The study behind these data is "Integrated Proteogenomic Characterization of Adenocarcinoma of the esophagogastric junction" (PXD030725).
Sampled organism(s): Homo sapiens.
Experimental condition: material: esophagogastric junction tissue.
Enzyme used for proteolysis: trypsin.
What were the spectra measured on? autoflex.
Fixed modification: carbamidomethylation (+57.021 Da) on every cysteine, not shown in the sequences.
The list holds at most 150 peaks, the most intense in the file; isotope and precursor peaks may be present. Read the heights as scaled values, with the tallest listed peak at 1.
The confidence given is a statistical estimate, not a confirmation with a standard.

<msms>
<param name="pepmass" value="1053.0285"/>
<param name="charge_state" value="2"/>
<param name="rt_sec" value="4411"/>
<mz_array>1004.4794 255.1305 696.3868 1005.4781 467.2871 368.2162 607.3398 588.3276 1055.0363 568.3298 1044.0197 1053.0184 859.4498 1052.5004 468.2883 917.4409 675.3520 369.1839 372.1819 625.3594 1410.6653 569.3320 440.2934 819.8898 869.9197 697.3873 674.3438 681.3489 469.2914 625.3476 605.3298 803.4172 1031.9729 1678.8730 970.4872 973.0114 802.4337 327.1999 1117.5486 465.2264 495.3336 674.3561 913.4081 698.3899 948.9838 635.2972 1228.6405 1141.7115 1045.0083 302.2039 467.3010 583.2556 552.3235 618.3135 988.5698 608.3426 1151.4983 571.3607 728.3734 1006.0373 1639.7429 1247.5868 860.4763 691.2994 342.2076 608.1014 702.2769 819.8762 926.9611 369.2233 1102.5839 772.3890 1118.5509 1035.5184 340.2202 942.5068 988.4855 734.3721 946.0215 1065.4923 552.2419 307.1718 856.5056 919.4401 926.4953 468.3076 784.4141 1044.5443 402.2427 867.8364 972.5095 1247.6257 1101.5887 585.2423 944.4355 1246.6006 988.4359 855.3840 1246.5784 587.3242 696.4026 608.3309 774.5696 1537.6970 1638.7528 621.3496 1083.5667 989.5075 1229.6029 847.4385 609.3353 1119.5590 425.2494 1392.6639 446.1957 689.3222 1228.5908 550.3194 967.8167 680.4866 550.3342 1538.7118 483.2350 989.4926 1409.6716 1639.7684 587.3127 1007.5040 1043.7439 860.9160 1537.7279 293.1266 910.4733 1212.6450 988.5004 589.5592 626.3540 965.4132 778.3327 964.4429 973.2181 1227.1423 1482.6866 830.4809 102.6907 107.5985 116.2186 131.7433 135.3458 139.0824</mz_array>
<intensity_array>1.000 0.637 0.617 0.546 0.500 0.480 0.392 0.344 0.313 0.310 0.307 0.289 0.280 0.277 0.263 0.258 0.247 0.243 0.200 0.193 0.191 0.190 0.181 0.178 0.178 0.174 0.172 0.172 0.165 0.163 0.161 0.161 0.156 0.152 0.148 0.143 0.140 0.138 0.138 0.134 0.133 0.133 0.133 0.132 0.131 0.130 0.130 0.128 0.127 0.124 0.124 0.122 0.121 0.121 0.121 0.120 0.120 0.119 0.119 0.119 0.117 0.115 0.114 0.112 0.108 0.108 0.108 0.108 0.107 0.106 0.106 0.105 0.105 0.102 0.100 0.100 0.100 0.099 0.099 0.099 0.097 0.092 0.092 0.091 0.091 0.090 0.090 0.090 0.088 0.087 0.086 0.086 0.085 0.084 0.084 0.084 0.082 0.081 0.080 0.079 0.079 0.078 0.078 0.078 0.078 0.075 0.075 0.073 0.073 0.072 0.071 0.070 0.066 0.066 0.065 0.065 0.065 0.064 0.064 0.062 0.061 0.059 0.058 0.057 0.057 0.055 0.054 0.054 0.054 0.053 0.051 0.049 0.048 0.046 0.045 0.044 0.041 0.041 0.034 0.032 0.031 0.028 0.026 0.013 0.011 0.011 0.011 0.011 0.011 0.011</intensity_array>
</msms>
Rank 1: [Delta:H(2)C(2)]-DLLVTGAYEISDQSGGAGGLR
Confidence: 90%
Modifications: an acetaldehyde adduct on the N-terminus; Mass error: -0.6 ppm; Explained intensity: 47%; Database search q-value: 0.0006; Taxon: Homo sapiens; Order not shown by the fragments: D1-L2, D12-Q13, G15-A17, G18-R21
Peaks accounted for: 255.1305 -> b2 | 340.2202 -> a3 | 368.2162 -> b3 | 369.2233 -> b3 isotope | 402.2427 -> y4 | 467.2871 -> b4 | 468.2883 -> b4 isotope | 469.2914 -> b4 2nd isotope | 550.3194 -> b5-H2O | 568.3298 -> b5 | 569.3320 -> b5 isotope | 587.3242 -> y7 | 607.3398 -> b6-H2O | 608.3426 -> b6-H2O isotope | 625.3594 -> b6 | 674.3561 -> y8 | 696.3868 -> b7 | 697.3873 -> b7 isotope | 698.3899 -> b7 2nd isotope | 784.4141 -> y9-H2O | 819.8898 -> y17++ | 859.4498 -> b8 | 860.9160 -> y18-NH3++ | 917.4409 -> y10 | 970.4872 -> b9-H2O | 988.4855 -> b9 | 989.4926 -> b9 isotope | 1004.4794 -> y11 | 1005.4781 -> y11 isotope | 1044.0197 -> p-H2O++ | 1053.0184 -> p++ | 1083.5667 -> b10-H2O | 1101.5887 -> b10 | 1102.5839 -> b10 isotope | 1117.5486 -> y12 | 1118.5509 -> y12 isotope | 1119.5590 -> y12 2nd isotope | 1228.5908 -> y13-H2O | 1229.6029 -> y13-H2O isotope | 1246.6006 -> y13 | 1392.6639 -> y14-NH3 | 1409.6716 -> y14 | 1537.6970 -> y16 | 1538.7118 -> y16 isotope | 1638.7528 -> y17 | 1639.7429 -> y17 isotope | 1639.7684 -> y17 isotope